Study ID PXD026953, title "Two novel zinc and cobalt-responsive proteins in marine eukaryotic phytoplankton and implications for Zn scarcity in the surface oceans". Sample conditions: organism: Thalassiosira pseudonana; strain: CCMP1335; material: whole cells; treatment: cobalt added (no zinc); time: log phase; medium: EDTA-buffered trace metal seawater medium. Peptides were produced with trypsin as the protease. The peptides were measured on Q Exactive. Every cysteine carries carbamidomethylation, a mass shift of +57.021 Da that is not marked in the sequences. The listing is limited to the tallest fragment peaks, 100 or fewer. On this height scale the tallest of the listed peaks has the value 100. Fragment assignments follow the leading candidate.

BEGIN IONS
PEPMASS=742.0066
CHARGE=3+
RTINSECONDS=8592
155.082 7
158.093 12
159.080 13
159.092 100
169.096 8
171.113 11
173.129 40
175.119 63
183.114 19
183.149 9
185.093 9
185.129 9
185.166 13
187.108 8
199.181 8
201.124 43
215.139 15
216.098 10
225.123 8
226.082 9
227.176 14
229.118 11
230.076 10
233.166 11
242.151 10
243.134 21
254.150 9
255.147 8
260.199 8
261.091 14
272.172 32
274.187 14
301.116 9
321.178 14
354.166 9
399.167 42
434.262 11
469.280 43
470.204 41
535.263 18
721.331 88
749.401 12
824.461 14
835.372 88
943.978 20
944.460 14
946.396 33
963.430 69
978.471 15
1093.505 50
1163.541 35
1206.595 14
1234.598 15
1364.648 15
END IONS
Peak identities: y1 +R (175.119); y2 +V (274.187); y4 +CT (535.263); y6 +GE (721.331); y7 +N (835.372); y8 +Q (963.430); y10 +SL (1163.541); y11 +A (1234.598); y1-NH3 (158.093); y8-NH3 (946.396); b3-H2O (399.167); b4-H2O (470.204); int(SL-CO) (173.129); int(SL-H2O) (183.114); int(SL) (201.124); int(EL-CO) (215.139); int(EL-H2O) (225.123); int(LQ) (242.151); int(EL) (243.134); int(ME) (261.091); int(NGE) (301.116); imm W (159.092)
ID: ETWAMELEASLQNGECTVR
Confidence: highly likely
Mods: only the fixed ones
Precursor error: +2.0 ppm
Intensity explained: 64%
Measured neutral mass: 2222.998 Da